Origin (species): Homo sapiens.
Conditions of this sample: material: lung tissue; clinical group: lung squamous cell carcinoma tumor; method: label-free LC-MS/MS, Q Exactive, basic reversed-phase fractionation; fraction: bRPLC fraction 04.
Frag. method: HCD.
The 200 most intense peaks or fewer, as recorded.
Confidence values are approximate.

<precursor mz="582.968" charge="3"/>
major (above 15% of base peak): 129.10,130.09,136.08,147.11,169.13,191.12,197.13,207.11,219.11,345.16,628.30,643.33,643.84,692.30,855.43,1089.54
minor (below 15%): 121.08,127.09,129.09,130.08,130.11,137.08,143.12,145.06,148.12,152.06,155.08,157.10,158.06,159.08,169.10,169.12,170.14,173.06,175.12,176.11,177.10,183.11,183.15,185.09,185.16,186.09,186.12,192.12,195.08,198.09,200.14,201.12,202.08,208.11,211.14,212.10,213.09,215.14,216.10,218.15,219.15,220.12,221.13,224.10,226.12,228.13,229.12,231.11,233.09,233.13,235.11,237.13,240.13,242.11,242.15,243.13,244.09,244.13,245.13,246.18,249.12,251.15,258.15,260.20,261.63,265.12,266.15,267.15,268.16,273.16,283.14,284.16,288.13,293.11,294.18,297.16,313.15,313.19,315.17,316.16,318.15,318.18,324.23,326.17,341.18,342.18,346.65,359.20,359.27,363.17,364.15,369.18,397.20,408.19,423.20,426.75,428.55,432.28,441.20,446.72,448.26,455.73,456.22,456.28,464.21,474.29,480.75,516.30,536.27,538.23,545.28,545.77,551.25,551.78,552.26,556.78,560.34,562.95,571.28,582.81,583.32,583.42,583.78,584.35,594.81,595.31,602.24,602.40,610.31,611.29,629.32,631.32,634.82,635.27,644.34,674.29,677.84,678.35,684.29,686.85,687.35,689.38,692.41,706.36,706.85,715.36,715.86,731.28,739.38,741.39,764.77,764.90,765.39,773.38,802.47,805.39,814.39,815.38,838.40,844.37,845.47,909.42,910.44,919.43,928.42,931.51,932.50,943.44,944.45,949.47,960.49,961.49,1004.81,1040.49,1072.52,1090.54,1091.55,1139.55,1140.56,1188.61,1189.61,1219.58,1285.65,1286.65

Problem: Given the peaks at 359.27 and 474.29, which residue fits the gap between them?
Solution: Gap: 115.02 | Match: aspartate (D) | Residue mass: 115.03

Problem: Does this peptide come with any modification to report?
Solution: No, none.

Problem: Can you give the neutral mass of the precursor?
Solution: Computed: 1745.882 Da. Method: (m/z − 1.00728) × 3.

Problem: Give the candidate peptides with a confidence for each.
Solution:
  AFVGSPVEDNEKDLVK, secure, 99%

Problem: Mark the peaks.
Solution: 191.12 = a2 | 219.11 = b2 | 628.30 = b12-H2O^2+ | 129.10 = y1-H2O | 643.33 = y11^2+ | 169.13 = int. PV-CO | 147.11 = y1 | 1089.54 = y9 | 130.09 = y1-NH3 | 643.84 = y11^2+ M+1 | 197.13 = int. PV | 1090.54 = y9 M+1 | 157.10 = int. VG | 216.10 = int. NE-CO | 960.49 = y8 | 246.18 = y2 | 192.12 = a2 M+1 | 644.34 = y11^2+ M+2 | 224.10 = int. GSP-H2O | 715.36 = y13^2+ | 594.81 = y10^2+ | 1188.61 = y10 | 706.36 = y13-H2O^2+ | 326.17 = int. PVE | 474.29 = y4 | 845.47 = y7 | 545.28 = y9^2+ | 145.06 = int. GS | 1189.61 = y10 M+1 | 1091.55 = y9 M+2 | 220.12 = b2 M+1 | 201.12 = int. VE-CO | 359.27 = y3 | 764.90 = y14^2+ | 244.13 = int. KD | 341.18 = int. VGSP | 185.09 = int. SP | 1072.52 = y9-NH3 | 242.11 = int. GSP | 961.49 = y8 M+1 | 130.11 = y1-H2O M+1 | 677.84 = y12-H2O^2+ | 1285.65 = y11 | 456.28 = y4-H2O | 715.86 = y13^2+ M+1 | 441.20 = int. PVED | 684.29 = int. PVEDNE | 686.85 = y12^2+ | 266.15 = int. SPV-H2O | 595.31 = y10^2+ M+1 | 284.16 = int. SPV | 318.18 = b3 | 706.85 = y13-NH3^2+ | 1286.65 = y11 M+1 | 678.35 = y12-H2O^2+ M+1 | 170.14 = int. PV-CO M+1 | 240.13 = int. EK-H2O | 258.15 = int. EK | 545.77 = y9^2+ M+1 | 229.12 = int. VE | 634.82 = y11-NH3^2+ | 480.75 = y8^2+ | 148.12 = y1 M+1 | 245.13 = int. KD M+1 | 536.27 = y9-H2O^2+ | 244.09 = int. NE

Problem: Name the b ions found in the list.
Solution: b2 and b3.

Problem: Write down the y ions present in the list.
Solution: y1, y2, y3, y4, y7, y8, y9, y10, y11, y12, y13 and y14.

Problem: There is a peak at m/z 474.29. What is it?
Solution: m/z 474.29: y4, the last 4 residues (DLVK), charge 1+.

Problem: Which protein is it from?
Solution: 26S proteasome non-ATPase regulatory subunit 4 (PSMD4, P55036), residues 111 to 126.